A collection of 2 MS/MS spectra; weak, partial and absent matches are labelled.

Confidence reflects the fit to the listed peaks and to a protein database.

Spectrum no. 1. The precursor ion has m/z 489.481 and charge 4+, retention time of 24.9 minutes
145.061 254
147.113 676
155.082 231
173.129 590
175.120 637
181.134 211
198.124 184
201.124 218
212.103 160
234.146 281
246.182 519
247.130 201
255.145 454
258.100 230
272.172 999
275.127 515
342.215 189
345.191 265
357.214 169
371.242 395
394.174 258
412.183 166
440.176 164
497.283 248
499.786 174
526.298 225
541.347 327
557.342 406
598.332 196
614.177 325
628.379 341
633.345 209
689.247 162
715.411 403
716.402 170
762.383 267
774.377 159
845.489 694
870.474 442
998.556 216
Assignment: none found

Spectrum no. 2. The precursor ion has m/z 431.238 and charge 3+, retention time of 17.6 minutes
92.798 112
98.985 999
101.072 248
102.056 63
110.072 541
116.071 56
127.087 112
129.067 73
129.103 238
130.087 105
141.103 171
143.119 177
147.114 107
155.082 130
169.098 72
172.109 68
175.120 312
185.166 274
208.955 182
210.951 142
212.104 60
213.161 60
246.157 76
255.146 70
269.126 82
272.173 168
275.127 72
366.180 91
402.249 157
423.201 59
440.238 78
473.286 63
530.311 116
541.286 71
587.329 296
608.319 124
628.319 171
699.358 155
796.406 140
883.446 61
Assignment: no confident match

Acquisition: Sample: Homo sapiens. Misfolded tau aggregates were immunoprecipitated from postmortem brain of patients with Alzheimer's disease, progressive supranuclear palsy and dementia with Lewy bodies to compare disease-specific tau interactomes. PBS-soluble and sarkosyl-soluble brain fractions were pulled down with the misfolded-tau antibody T18 and quantified by label-free LC-MS/MS, with each sample injected twice. Enzymatic digestion was performed using trypsin. The fragmentation method was HCD, and the measurements were made on Q Exactive.